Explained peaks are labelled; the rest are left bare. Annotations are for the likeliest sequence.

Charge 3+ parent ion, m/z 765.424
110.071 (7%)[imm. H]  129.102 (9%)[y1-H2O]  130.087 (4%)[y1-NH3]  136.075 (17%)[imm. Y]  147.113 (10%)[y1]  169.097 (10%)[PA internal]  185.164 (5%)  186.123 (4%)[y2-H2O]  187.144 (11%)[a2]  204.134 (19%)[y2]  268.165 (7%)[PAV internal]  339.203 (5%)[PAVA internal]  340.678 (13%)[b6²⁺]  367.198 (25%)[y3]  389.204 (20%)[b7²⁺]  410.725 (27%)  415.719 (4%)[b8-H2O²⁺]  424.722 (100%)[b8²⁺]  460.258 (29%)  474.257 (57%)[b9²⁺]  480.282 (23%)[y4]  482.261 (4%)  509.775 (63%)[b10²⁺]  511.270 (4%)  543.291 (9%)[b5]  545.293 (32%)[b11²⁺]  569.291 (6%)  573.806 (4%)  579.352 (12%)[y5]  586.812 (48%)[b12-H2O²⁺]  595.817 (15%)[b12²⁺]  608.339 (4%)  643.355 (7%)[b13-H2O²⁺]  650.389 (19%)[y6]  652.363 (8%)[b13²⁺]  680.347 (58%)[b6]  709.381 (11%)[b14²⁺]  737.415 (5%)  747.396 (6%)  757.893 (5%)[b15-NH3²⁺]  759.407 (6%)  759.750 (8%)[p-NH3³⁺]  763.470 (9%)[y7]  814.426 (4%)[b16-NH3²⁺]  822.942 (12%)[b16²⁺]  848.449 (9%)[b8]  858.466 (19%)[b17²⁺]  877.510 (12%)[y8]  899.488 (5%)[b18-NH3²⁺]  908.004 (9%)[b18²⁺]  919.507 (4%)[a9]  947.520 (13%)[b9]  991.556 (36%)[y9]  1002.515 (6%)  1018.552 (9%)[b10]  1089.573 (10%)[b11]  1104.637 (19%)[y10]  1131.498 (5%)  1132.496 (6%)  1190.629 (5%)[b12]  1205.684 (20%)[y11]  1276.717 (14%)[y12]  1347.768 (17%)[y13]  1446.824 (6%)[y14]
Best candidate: TLGRDHPAVAATLNNLAVLYGK
Match probability: 99%
Also possible: none
Modified residues: none
Precursor neutral mass: 2293.250 Da

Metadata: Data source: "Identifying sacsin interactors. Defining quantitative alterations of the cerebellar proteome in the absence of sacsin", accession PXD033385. Species in the dataset: Homo sapiens and Mus musculus. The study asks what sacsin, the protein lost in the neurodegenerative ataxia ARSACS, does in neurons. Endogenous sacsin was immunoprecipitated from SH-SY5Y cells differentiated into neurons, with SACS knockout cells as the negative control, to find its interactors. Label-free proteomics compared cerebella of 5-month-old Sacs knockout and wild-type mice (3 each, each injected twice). Sample conditions: strain: C57BL/6; material: cerebellum; genotype: wild type; extract: whole tissue lysate (8 M urea); method: Orbitrap Exploris 480. Digestion was done with trypsin. Fragmented by HCD.